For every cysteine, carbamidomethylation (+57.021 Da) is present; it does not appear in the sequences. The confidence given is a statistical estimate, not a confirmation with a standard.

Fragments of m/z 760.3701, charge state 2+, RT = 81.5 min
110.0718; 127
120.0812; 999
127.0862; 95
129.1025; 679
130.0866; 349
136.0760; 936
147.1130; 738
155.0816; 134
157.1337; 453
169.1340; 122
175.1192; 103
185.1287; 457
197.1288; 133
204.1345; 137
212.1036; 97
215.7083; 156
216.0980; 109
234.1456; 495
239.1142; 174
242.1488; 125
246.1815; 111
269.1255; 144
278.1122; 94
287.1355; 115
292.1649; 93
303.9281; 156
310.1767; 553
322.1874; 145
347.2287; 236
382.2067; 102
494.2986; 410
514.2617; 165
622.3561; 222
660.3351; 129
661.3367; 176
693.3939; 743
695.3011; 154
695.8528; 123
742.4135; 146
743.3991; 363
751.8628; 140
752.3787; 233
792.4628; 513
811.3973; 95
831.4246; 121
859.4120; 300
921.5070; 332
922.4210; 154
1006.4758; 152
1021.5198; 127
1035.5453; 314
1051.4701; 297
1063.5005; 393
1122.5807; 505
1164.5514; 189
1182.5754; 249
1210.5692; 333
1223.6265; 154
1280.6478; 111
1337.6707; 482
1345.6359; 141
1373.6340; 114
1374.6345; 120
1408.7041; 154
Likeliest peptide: RYYNYVFGFYK [0.99]
Modified residues: none; Elemental formula: C77H98N16O17; Calculated monoisotopic mass: 1518.7296 Da; Explained intensity: 40%; Cleavages seen: 5 of 10; Residues the ladder does not order: R1-V6
Peak annotations:
120.0812 imm. F
129.1025 y1-H2O
130.0866 y1-NH3
136.0760 imm. Y
147.1130 y1
292.1649 y2-H2O
310.1767 y2
514.2617 y4
661.3367 y5
751.8628 precursor-NH3^2+
859.4120 b6
1006.4758 b7
1063.5005 b8
1182.5754 a9
1210.5692 b9
1345.6359 a10
1373.6340 b10
1374.6345 b10 iso1

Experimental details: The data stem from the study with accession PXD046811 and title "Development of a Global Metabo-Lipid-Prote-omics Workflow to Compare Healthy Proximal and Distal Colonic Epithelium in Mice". Sample species: Mus musculus. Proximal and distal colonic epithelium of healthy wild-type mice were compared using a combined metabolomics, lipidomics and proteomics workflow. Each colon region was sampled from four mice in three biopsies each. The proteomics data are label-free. Sample conditions: genotype: wild type; health: healthy. The sample was digested using trypsin. Run on Q Exactive HF-X, fragmented with HCD.